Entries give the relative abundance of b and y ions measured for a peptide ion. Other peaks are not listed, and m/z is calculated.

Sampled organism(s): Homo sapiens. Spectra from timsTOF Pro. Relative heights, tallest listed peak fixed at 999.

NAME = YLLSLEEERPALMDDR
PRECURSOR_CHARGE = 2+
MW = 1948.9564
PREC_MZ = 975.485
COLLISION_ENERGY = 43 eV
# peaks
  290.146/999 = y2
  590.355/720 = b5
  649.297/147 = y5
  719.397/323 = b6
  720.334/500 = y6
  817.387/735 = y7
  977.483/646 = b8

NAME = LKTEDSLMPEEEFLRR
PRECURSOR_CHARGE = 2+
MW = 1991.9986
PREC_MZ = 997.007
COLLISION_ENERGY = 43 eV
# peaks
  242.186/842 = b2
  472.277/143 = b4
  587.304/428 = b5
  720.415/999 = y5
  787.420/157 = b7
  918.460/300 = b8
  1075.553/828 = y8
  1273.598/471 = b11
  1406.710/314 = y11

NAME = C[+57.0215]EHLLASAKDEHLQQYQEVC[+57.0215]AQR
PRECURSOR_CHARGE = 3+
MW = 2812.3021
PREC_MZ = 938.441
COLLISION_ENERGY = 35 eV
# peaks
  427.139/354 = b3
  540.224/161 = b4
  633.314/370 = y5
  724.345/193 = b6
  762.356/580 = y6
  844.894/999 = y13++
  880.923/161 = b15++
  962.455/161 = b16++
  1001.974/886 = y16++
  1045.490/854 = y17++
  1262.622/177 = y21++

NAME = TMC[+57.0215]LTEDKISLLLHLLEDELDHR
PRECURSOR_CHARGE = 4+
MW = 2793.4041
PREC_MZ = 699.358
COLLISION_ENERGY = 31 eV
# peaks
  233.095/228 = b2
  312.178/999 = y2
  393.126/821 = b3
  506.210/583 = b4
  540.289/109 = y4
  570.288/109 = y9++
  638.818/376 = y10++
  669.331/277 = y5
  695.360/208 = y11++
  703.357/277 = b12++
  784.358/109 = y6
  808.444/495 = y13++
  851.327/119 = b7
  851.960/386 = y14++
  908.502/594 = y15++
  913.401/109 = y7
  1026.485/257 = y8
  1092.506/712 = b9
  1139.569/247 = y9
  1145.108/455 = y19++

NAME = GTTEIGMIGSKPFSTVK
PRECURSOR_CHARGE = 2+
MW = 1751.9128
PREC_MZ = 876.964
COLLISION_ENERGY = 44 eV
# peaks
  260.124/685 = b3
  347.229/147 = y3
  389.167/580 = b4
  434.261/168 = y4
  502.251/307 = b5
  559.272/314 = b6
  581.329/203 = y5
  678.382/999 = y6
  690.313/412 = b7
  803.397/734 = b8
  806.477/342 = y7
  893.509/265 = y8
  947.450/182 = b10
  950.531/719 = y9
  1063.615/224 = y10
  1075.545/70 = b11
  1194.655/203 = y11
  1251.677/251 = y12
  1364.761/238 = y13
  1606.815/154 = b16

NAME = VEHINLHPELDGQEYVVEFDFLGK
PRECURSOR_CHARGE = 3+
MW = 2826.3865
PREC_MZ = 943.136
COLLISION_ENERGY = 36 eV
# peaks
  317.218/208 = y3
  366.177/272 = b3
  464.287/545 = y4
  479.261/415 = b4
  535.275/558 = b9++
  591.817/779 = b10++
  593.304/337 = b5
  649.330/999 = b11++
  677.841/960 = b12++
  706.388/726 = b6
  726.382/597 = y6
  741.870/558 = b13++
  806.392/791 = b14++
  843.447/130 = b7
  855.425/156 = y7
  887.923/143 = b15++
  937.458/493 = b16++
  940.500/882 = b8
  944.454/688 = y16++
  954.493/272 = y8
  986.992/532 = b17++
  992.981/558 = y17++
  1051.513/130 = b18++
  1182.627/130 = b10
  1216.625/324 = y10
  1256.095/311 = b21++
  1300.145/506 = y22++
  1345.667/143 = y11

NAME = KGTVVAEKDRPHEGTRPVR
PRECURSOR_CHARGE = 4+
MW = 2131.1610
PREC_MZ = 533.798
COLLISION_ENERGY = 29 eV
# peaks
  343.209/709 = y6++
  371.240/325 = y3
  407.730/511 = y7++
  476.260/999 = y8++
  524.786/593 = y9++
  602.837/441 = y10++
  685.388/116 = b7
  685.410/534 = y6
  724.386/639 = b13++
  724.397/476 = y12++
  788.919/267 = y13++
  824.437/116 = y14++
  873.972/360 = y15++

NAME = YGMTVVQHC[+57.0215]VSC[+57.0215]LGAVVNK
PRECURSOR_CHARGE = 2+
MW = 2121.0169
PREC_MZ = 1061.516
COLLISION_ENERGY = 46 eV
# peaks
  360.224/979 = y3
  459.293/410 = y4
  552.249/999 = b5
  587.351/719 = y6
  651.317/230 = b6
  916.435/100 = b8
  947.498/589 = y9
  1076.465/260 = b9
  1175.534/539 = b10
  1592.702/110 = b14
  1663.739/240 = b15
  1669.851/100 = y15

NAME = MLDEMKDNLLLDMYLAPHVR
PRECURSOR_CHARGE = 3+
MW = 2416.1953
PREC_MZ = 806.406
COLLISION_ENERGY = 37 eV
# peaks
  245.132/99 = b2
  290.172/206 = y5++
  360.159/202 = b3
  411.246/170 = y3
  428.245/224 = y7++
  489.201/282 = b4
  489.207/296 = b8++
  493.766/506 = y8++
  508.299/824 = y4
  545.749/426 = b9++
  579.336/999 = y5
  602.291/309 = b10++
  607.821/242 = y10++
  620.242/435 = b5
  658.833/291 = b11++
  664.363/175 = y11++
  692.420/564 = y6
  716.347/623 = b12++
  748.337/90 = b6
  781.867/45 = b13++
  855.484/892 = y7
  863.364/157 = b7
  899.488/107 = y15++
  965.008/179 = y16++
  977.407/161 = b8
  986.524/45 = y8
  1029.529/215 = y17++
  1087.043/94 = y18++
  1090.491/175 = b9
  1101.551/269 = y9
  1203.575/45 = b10
  1214.635/170 = y10
  1316.659/54 = b11
  1431.686/170 = b12